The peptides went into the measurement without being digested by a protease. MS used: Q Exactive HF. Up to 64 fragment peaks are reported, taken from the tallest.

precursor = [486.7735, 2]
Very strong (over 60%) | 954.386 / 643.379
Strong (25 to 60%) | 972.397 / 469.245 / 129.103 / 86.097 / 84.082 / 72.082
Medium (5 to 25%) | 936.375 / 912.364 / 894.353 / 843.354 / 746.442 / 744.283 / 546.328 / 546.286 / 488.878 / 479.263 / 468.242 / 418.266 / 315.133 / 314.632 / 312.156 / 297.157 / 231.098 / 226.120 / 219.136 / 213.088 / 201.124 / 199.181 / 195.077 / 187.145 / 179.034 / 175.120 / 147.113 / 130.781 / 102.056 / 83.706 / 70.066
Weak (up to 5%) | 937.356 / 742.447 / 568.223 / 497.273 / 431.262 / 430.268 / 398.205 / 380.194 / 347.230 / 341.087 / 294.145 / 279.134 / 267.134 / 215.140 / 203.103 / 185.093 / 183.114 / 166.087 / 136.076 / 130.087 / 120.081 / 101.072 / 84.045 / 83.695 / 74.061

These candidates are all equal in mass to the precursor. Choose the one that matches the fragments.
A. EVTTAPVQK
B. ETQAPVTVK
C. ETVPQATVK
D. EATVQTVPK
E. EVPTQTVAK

Candidate C. Matched b and y ions by option: 2 for A, 4 for B, 7 for C, 1 for D and 3 for E.

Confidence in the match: 99%
Assigned peaks:
  70.07 Imm-P
  72.08 Imm-V
  74.06 Imm-T
  84.05 Imm-E-H2O
  84.08 Imm-K-NH3
  101.07 Imm-Q
  102.06 a1
  129.10 y1-H2O
  130.09 y1-NH3
  147.11 y1
  201.12 y4-NH3^2
  203.10 a2
  213.09 b2-H2O
  231.10 b2
  297.16 internal-PQA
  312.16 b3-H2O
  347.23 y3
  398.21 internal-PQAT
  418.27 y4
  497.27 internal-PQATV
  546.33 y5
  643.38 y6
  742.45 y7